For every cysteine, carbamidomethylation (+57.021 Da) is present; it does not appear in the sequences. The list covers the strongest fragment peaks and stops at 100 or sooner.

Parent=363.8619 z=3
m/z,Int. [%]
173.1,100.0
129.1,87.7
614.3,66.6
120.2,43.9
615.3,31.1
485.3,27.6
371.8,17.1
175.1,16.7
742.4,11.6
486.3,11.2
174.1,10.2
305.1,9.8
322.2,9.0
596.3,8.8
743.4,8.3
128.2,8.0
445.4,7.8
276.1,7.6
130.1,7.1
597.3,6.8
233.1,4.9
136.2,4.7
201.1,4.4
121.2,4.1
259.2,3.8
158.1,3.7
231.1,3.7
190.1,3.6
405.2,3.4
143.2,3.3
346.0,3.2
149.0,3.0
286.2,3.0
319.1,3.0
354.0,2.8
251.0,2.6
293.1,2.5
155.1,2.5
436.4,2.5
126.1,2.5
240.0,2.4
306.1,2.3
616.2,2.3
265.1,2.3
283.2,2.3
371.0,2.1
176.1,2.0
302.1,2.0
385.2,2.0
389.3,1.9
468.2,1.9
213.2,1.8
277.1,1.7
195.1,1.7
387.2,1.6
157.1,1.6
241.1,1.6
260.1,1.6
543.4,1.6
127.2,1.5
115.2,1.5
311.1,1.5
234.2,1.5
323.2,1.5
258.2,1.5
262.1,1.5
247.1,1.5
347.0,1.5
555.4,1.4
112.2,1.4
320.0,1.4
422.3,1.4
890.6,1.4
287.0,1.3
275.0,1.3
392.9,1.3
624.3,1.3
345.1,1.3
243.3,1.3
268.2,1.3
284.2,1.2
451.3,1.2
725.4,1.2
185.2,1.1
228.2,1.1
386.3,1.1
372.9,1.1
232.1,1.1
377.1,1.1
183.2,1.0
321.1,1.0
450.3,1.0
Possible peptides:
1) SLFKEYFR (99%)
Modified residues: none
Elemental formula: C53H76N12O13
Mass error: -1.5 ppm
Share of listed intensity explained: 58%
Protein's organism: Methylorubrum extorquens
Measured neutral mass: 1088.564 Da
Peak labels:
y1 175.1
y2 322.2
y3 485.3
y4 614.3
y5 742.4
y5²⁺ 371.8
y6²⁺ 445.4
b2 201.1
y1-NH3 158.1
y2-NH3 305.1
y4-H2O 596.3
a2 173.1
imm. F 120.2
imm. Y 136.2
y3 isotope 486.3
y4 isotope 615.3

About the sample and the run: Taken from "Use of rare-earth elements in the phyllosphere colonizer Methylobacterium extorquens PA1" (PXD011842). organism=Methylorubrum extorquens PA1. Conditions of this sample: strain: PA1; material: bacterial cells. The protease used was trypsin. MS/MS on Orbitrap Fusion, fragmentation by HCD. MS2 resolution: low (0.5 m/z tolerance).